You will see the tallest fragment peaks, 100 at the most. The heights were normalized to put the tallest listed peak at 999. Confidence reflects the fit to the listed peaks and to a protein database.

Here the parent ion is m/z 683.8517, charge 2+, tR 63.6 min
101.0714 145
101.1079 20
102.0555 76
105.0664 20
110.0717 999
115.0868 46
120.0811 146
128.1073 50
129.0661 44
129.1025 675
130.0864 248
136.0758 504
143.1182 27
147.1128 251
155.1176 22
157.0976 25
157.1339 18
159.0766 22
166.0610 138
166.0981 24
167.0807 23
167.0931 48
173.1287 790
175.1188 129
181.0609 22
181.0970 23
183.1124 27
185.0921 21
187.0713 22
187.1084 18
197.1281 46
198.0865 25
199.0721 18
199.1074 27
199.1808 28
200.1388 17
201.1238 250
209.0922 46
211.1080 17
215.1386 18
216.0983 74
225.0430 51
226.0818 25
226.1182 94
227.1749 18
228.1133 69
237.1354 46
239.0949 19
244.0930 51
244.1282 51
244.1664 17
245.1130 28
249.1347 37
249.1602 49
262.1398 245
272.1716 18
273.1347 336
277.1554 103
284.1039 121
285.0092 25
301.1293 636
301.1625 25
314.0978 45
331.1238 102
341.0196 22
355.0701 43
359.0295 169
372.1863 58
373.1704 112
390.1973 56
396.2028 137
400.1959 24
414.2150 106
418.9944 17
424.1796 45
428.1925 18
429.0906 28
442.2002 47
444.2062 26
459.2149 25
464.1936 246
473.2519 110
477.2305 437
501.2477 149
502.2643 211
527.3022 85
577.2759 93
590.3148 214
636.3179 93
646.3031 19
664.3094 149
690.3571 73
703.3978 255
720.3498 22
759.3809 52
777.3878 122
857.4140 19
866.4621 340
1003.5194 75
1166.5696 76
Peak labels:
ion	m/z
y1 +K	147.1128
y2 +D	262.1398
y3 +Q	390.1973
y4 +S	477.2305
y5 +I	590.3148
y6 +L	703.3978
y7 +Y	866.4621
y8 +H	1003.5194
y8^2	502.2643
b2 +TV	201.1238
b4 +YH	501.2477
b5 +Y	664.3094
b6 +L	777.3878
y1-H2O	129.1025
y1-NH3	130.0864
y2-H2O	244.1282
y2-NH3	245.1130
y3-H2O	372.1863
y3-NH3	373.1704
y4-H2O	459.2149
b2-H2O	183.1124
b5-H2O	646.3031
b6-H2O	759.3809
a2	173.1287
a4	473.2519
a5	636.3179
internal SQ-H2O	198.0865
internal LI-CO	199.1808
internal SQ	216.0983
internal LI	227.1749
internal QD	244.0930
internal YL-CO	249.1602
internal YH-CO	273.1347
internal YL	277.1554
internal YH	301.1293
internal SQD	331.1238
internal VYH	400.1959
internal HYL	414.2150
internal ISQD	444.2062
internal YHY	464.1936
internal YHYL	577.2759
Q immonium	101.0714
K immonium	101.1079
H immonium	110.0717
Y immonium	136.0758
Putative peptide: TVYHYLISQDK
Match probability: 0.99
Chemical formula: C63H95N15O19
Precursor error: -2.9 ppm
Matched intensity: 77%
Bonds covered: 9 of 10
Species: Homo sapiens
Neutral mass: 1365.689 Da
Order taken from the database: T1-V2

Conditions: The analysed material came from Homo sapiens. Recorded for this sample: material: peripheral blood mononuclear cells; treatment: untreated control; extract: cytoplasmic proteins; method: LC-MS/MS, Q Exactive. For digestion, trypsin was used. Dissociation method: HCD.